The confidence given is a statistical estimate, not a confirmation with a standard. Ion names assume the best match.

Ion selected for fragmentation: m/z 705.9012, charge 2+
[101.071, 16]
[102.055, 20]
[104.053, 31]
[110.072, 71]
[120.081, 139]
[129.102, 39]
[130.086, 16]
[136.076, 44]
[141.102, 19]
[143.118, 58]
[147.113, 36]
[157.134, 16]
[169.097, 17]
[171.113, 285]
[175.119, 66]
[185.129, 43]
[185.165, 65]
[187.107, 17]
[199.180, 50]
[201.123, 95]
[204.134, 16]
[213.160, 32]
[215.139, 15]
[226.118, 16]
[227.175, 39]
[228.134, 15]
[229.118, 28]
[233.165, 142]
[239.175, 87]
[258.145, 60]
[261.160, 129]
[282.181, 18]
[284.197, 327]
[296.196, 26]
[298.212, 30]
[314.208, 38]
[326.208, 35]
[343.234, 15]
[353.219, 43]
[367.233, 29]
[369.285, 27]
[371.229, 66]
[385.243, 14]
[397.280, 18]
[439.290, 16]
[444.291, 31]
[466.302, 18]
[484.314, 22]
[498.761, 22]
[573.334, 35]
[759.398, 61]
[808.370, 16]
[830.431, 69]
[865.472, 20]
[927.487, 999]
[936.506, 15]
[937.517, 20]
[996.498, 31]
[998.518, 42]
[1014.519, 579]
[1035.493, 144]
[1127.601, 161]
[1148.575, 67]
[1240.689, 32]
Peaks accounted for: 102.055: E immonium; 141.102: internal-PA-CO; 143.118: a2; 157.134: internal-AL-CO; 169.097: internal-PA; 171.113: b2; 175.119: y1; 185.129: internal-AL; 199.180: internal-LL-CO; 201.123: internal-LS; 226.118: internal-PAG; 227.175: internal-LL; 229.118: internal-EV; 284.197: b3; 296.196: internal-LLS-H2O; 298.212: internal-ALL; 314.208: internal-LLS; 369.285: a4; 385.243: internal-ALLS; 397.280: b4; 444.291: y4; 466.302: b5-H2O; 484.314: b5; 498.761: y10-H2O²⁺; 573.334: y5; 759.398: y7; 830.431: y8; 927.487: y9; 1014.519: y10; 1127.601: y11; 1240.689: y12
Possible peptides:
1. VALLSPAGEEVAVR: 99%
Modifications: none | Theoretical neutral mass: 1409.7878 Da | Precursor mass error: +0.0 ppm | Precursor neutral mass: 1409.788 Da

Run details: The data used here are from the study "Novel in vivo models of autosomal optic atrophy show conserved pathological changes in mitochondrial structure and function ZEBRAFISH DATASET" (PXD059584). This one is from Danio rerio. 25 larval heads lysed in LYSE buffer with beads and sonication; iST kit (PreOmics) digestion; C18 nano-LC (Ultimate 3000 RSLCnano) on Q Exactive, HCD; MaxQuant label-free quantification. Experimental condition: material: larval heads. Proteins were subjected to digestion with trypsin. Measured on Q Exactive. Fragment peaks have been charge-reduced to 1+ wherever their charge could be determined.